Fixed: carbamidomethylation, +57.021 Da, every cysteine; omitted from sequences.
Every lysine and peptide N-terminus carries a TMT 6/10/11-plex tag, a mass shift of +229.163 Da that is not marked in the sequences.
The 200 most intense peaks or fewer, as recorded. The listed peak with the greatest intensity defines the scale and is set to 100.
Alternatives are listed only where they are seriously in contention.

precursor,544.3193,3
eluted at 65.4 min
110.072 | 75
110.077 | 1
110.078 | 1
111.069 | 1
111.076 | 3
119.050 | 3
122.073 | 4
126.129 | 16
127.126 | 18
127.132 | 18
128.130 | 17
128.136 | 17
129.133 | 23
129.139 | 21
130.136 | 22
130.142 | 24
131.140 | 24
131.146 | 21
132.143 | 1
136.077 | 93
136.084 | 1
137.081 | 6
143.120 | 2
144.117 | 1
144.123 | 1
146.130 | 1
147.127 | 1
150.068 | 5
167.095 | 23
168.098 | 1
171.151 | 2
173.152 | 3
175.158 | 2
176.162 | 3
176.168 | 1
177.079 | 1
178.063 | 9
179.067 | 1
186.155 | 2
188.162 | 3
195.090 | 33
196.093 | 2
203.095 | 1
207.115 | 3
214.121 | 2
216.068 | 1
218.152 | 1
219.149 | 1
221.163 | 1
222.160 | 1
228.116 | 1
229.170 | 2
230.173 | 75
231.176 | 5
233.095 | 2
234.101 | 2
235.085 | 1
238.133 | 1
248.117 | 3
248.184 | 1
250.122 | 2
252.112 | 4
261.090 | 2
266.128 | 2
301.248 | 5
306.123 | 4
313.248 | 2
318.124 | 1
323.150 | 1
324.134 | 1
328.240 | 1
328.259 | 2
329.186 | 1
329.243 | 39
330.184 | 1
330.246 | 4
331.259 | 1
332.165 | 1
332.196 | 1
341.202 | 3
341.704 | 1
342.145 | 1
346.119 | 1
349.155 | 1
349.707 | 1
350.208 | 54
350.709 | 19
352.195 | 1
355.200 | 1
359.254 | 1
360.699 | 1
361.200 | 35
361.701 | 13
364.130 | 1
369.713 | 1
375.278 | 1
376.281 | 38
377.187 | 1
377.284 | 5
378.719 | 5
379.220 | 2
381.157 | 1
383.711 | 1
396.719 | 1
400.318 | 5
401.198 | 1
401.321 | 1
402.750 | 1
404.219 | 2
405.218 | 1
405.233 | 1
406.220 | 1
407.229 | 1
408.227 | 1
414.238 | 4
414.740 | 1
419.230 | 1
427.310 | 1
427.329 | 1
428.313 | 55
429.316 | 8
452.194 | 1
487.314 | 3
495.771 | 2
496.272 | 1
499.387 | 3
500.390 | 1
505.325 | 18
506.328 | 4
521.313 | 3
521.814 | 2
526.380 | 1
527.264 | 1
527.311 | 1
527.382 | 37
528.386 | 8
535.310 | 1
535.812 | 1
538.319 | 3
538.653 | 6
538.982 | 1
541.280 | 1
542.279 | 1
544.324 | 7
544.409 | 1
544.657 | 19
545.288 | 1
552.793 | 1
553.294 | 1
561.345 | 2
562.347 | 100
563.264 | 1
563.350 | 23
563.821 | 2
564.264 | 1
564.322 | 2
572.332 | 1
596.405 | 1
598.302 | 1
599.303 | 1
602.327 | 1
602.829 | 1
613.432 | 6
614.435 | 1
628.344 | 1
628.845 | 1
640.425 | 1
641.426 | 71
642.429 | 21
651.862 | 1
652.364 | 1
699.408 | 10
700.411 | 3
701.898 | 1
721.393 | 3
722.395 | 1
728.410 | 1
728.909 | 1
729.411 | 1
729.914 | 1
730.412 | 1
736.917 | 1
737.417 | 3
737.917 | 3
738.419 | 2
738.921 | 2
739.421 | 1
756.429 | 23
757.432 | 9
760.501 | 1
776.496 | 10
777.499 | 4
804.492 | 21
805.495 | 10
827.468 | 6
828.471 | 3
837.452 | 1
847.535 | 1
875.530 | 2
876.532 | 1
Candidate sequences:
1) VVVNYAGHGEK (almost certain)
Mods: only the fixed ones | Elemental formula: C68[13C]8H121N17[15N]2O20 | Precursor mass error: +7.1 ppm | Matched intensity: 85% | Bond coverage: 10 of 10 | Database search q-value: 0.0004 | Organism: Desulfitobacterium hafniense | Order not shown by the fragments: none
Peak annotations: 562.347 [y3] | 136.077 [imm. Y] | 230.173 [whole tag] | 110.072 [imm. H] | 641.426 [b4] | 428.313 [b2] | 350.208 [y4++] | 329.243 [b1] | 376.281 [y1] | 527.382 [b3] | 195.090 [int GH] | 130.142 [tag reporter] | 131.140 [tag reporter] | 129.133 [tag reporter] | 563.350 [y3 iso1] | 167.095 [int GH-CO] | 756.429 [y5] | 130.136 [tag reporter] | 642.429 [b4 iso1] | 129.139 [tag reporter] | 804.492 [b5] | 131.146 [tag reporter] | 350.709 [y4++ iso1] | 127.132 [tag reporter] | 127.126 [tag reporter] | 505.325 [y2] | 128.136 [tag reporter] | 128.130 [tag reporter] | 126.129 [tag reporter] | 805.495 [b5 iso1] | 699.408 [y4] | 776.496 [a5] | 757.432 [y5 iso1] | 429.316 [b2 iso1] | 528.386 [b3 iso1] | 544.324 [p+++] | 137.081 [imm. Y iso1] | 827.468 [y6] | 613.432 [a4] | 301.248 [a1] | 378.719 [y5++] | 377.284 [y1 iso1] | 231.176 [whole tag iso1] | 400.318 [a2] | 252.112 [int GHG] | 777.499 [a5 iso1] | 330.246 [b1 iso1] | 306.123 [int HGE-H2O] | 506.328 [y2 iso1] | 414.238 [y6++] | 341.202 [y4-H2O++] | 700.411 [y4 iso1] | 499.387 [a3] | 487.314 [y2-H2O] | 538.319 [p-H2O+++] | 828.471 [y6 iso1] | 379.220 [y5++ iso1] | 196.093 [int GH iso1] | 214.121 [int VN] | 563.821 [b9++] | 266.128 [int AGH] | 495.771 [y7++] | 564.322 [b9++ iso1] | 875.530 [b6] | 349.155 [int NYA] | 414.740 [y6++ iso1] | 535.310 [b8++] | 614.435 [a4 iso1] | 168.098 [int GH-CO iso1] | 341.704 [y4-H2O++ iso1] | 535.812 [b8++ iso1] | 628.845 [b10++ iso1] | 381.157 [int GHGE] | 496.272 [y7++ iso1] | 652.364 [y10++ iso1] | 552.793 [y8++] | 323.150 [int AGHG] | 628.344 [b10++] | 876.532 [b6 iso1] | 651.862 [y10++] | 359.254 [y1-NH3] | 553.294 [y8++ iso1] | 405.233 [y6-H2O++] | 324.134 [int HGE] | 132.143 [tag reporter iso1] | 401.321 [a2 iso1] | 369.713 [y5-H2O++] | 377.187 [int VNY] | 500.390 [a3 iso1] | 602.327 [y9++] | 847.535 [a6]

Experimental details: This one is from Desulfitobacterium hafniense DCB-2. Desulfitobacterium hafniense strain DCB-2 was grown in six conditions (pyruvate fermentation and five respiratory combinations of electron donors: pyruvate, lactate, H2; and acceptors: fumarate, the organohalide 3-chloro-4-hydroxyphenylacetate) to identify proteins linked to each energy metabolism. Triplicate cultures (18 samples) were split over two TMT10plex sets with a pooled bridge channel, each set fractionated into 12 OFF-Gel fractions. Sample conditions: strain: DCB-2; material: cells; extract: OFF-Gel peptide fraction; fraction: 09. For digestion, trypsin was used. The mass spectrometer used was Orbitrap Fusion Lumos, with HCD as the fragmentation method.